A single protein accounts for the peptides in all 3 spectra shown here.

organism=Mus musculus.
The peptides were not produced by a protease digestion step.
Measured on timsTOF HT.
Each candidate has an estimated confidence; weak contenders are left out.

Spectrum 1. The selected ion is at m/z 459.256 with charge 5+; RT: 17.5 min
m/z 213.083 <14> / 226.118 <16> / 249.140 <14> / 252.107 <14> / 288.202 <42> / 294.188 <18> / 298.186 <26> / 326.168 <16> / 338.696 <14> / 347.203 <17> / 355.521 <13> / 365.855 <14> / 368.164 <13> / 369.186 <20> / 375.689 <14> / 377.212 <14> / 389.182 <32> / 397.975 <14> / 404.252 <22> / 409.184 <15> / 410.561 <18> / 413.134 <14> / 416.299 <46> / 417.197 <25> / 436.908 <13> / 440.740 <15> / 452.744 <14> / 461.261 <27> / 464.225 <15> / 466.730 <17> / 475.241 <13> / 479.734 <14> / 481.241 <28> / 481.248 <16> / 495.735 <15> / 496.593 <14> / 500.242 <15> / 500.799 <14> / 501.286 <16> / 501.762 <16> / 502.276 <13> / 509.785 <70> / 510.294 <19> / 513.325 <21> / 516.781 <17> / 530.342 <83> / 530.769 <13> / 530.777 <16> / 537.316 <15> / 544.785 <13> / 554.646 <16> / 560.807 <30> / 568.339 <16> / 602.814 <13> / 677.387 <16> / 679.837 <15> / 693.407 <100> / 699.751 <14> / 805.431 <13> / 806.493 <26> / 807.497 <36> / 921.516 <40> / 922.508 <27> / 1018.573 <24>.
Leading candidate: KHNNHMAKVLTPDLYNKLR 99%
Fragment annotation:
m/z 213.083 <14> (?) / 226.118 <16> (?) / 249.140 <14> (?) / 252.107 <14> (internal-HN) / 288.202 <42> (y2+) / 294.188 <18> (?) / 298.186 <26> (?) / 326.168 <16> (?) / 338.696 <14> (y5-NH3++) / 347.203 <17> (y5++) / 355.521 <13> (?) / 365.855 <14> (?) / 368.164 <13> (?) / 369.186 <20> (?) / 375.689 <14> (?) / 377.212 <14> (?) / 389.182 <32> (?) / 397.975 <14> (?) / 404.252 <22> (?) / 409.184 <15> (?) / 410.561 <18> (?) / 413.134 <14> (?) / 416.299 <46> (y3+) / 417.197 <25> (b7++) / 436.908 <13> (?) / 440.740 <15> (?) / 452.744 <14> (y7-NH3++) / 461.261 <27> (y7++) / 464.225 <15> (?) / 466.730 <17> (?) / 475.241 <13> (?) / 479.734 <14> (?) / 481.241 <28> (b8++) / 481.248 <16> (?) / 495.735 <15> (?) / 496.593 <14> (?) / 500.242 <15> (?) / 500.799 <14> (?) / 501.286 <16> (?) / 501.762 <16> (?) / 502.276 <13> (?) / 509.785 <70> (y8++) / 510.294 <19> (?) / 513.325 <21> (?) / 516.781 <17> (?) / 530.342 <83> (y4+) / 530.769 <13> (?) / 530.777 <16> (b9++) / 537.316 <15> (?) / 544.785 <13> (?) / 554.646 <16> (y14+++) / 560.807 <30> (?) / 568.339 <16> (?) / 602.814 <13> (?) / 677.387 <16> (?) / 679.837 <15> (?) / 693.407 <100> (y5+) / 699.751 <14> (?) / 805.431 <13> (?) / 806.493 <26> (y6+) / 807.497 <36> (?) / 921.516 <40> (y7+) / 922.508 <27> (?) / 1018.573 <24> (y8+).

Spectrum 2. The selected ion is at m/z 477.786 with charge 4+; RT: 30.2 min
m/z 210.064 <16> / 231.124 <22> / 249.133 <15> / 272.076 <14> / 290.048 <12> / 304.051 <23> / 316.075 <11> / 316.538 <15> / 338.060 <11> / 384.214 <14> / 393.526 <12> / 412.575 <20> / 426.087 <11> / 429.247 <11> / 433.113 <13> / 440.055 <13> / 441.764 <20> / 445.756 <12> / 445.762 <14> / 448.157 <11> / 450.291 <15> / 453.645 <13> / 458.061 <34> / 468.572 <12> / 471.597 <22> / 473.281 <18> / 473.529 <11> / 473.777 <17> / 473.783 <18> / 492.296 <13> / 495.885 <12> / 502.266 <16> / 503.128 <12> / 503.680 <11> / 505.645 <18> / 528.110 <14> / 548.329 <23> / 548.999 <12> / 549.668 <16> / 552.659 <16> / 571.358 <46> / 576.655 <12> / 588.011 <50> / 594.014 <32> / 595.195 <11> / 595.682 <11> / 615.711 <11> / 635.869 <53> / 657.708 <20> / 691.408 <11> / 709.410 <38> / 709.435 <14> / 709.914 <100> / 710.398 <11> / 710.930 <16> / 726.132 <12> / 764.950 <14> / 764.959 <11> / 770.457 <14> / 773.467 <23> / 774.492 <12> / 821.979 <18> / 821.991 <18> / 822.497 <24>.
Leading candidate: KHPKFEEILTRLRLQ 99%
Fragment annotation:
m/z 210.064 <16> (?) / 231.124 <22> (?) / 249.133 <15> (b2-NH3+) / 272.076 <14> (?) / 290.048 <12> (?) / 304.051 <23> (?) / 316.075 <11> (?) / 316.538 <15> (?) / 338.060 <11> (?) / 384.214 <14> (b6++) / 393.526 <12> (?) / 412.575 <20> (?) / 426.087 <11> (?) / 429.247 <11> (?) / 433.113 <13> (?) / 440.055 <13> (?) / 441.764 <20> (?) / 445.756 <12> (?) / 445.762 <14> (y14++++) / 448.157 <11> (?) / 450.291 <15> (y7++) / 453.645 <13> (?) / 458.061 <34> (?) / 468.572 <12> (?) / 471.597 <22> (?) / 473.281 <18> (y11+++) / 473.529 <11> (prec-NH3++++) / 473.777 <17> (prec-NH3++++ isotope) / 473.783 <18> (prec-NH3++++ isotope) / 492.296 <13> (?) / 495.885 <12> (?) / 502.266 <16> (internal-PKFE) / 503.128 <12> (?) / 503.680 <11> (?) / 505.645 <18> (?) / 528.110 <14> (?) / 548.329 <23> (y13+++) / 548.999 <12> (?) / 549.668 <16> (?) / 552.659 <16> (?) / 571.358 <46> (y9++) / 576.655 <12> (?) / 588.011 <50> (b14+++) / 594.014 <32> (y14+++) / 595.195 <11> (?) / 595.682 <11> (?) / 615.711 <11> (?) / 635.869 <53> (y10++) / 657.708 <20> (?) / 691.408 <11> (?) / 709.410 <38> (y11++) / 709.435 <14> (?) / 709.914 <100> (?) / 710.398 <11> (?) / 710.930 <16> (?) / 726.132 <12> (?) / 764.950 <14> (y12-NH3++) / 764.959 <11> (?) / 770.457 <14> (?) / 773.467 <23> (y12++) / 774.492 <12> (?) / 821.979 <18> (?) / 821.991 <18> (y13++) / 822.497 <24> (y13++ isotope).

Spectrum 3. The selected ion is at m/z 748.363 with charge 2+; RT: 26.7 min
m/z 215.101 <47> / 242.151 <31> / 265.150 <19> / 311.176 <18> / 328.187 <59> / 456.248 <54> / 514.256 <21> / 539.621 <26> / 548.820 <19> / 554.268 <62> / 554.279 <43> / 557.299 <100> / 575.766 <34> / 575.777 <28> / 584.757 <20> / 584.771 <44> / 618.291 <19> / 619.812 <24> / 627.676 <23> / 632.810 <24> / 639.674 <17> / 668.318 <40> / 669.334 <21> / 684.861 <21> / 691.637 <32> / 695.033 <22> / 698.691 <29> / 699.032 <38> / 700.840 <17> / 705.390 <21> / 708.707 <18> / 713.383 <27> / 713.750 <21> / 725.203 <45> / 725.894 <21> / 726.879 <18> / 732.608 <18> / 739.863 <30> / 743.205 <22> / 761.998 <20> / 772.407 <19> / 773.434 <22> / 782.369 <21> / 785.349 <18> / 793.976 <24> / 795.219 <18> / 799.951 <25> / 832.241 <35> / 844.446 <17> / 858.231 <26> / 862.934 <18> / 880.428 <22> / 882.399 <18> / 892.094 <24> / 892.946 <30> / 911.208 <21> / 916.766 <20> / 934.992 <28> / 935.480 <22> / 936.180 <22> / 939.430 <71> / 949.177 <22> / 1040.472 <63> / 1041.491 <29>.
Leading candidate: DVIQTGVDNPGHPF 99%
Fragment annotation:
m/z 215.101 <47> (b2+) / 242.151 <31> (?) / 265.150 <19> (?) / 311.176 <18> (?) / 328.187 <59> (b3+) / 456.248 <54> (b4+) / 514.256 <21> (?) / 539.621 <26> (?) / 548.820 <19> (?) / 554.268 <62> (y5+) / 554.279 <43> (?) / 557.299 <100> (b5+) / 575.766 <34> (y11-H2O++) / 575.777 <28> (?) / 584.757 <20> (?) / 584.771 <44> (y11++) / 618.291 <19> (?) / 619.812 <24> (?) / 627.676 <23> (?) / 632.810 <24> (y12-NH3++) / 639.674 <17> (?) / 668.318 <40> (y6+) / 669.334 <21> (?) / 684.861 <21> (?) / 691.637 <32> (?) / 695.033 <22> (?) / 698.691 <29> (?) / 699.032 <38> (?) / 700.840 <17> (?) / 705.390 <21> (?) / 708.707 <18> (?) / 713.383 <27> (b7+) / 713.750 <21> (?) / 725.203 <45> (?) / 725.894 <21> (?) / 726.879 <18> (?) / 732.608 <18> (?) / 739.863 <30> (prec-NH3++) / 743.205 <22> (?) / 761.998 <20> (?) / 772.407 <19> (?) / 773.434 <22> (?) / 782.369 <21> (?) / 785.349 <18> (?) / 793.976 <24> (?) / 795.219 <18> (?) / 799.951 <25> (?) / 832.241 <35> (?) / 844.446 <17> (?) / 858.231 <26> (?) / 862.934 <18> (?) / 880.428 <22> (?) / 882.399 <18> (y8+) / 892.094 <24> (?) / 892.946 <30> (?) / 911.208 <21> (?) / 916.766 <20> (?) / 934.992 <28> (?) / 935.480 <22> (?) / 936.180 <22> (?) / 939.430 <71> (y9+) / 949.177 <22> (?) / 1040.472 <63> (y10+) / 1041.491 <29> (?).

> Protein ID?
Creatine kinase M-type (Ckm, P07310).

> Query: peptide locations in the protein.
KHNNHMAKVLTPDLYNKLR (25-43), DVIQTGVDNPGHPF (55-68), KHPKFEEILTRLRLQ (304-318).

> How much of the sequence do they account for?
13% of the sequence (48 out of 381 residues).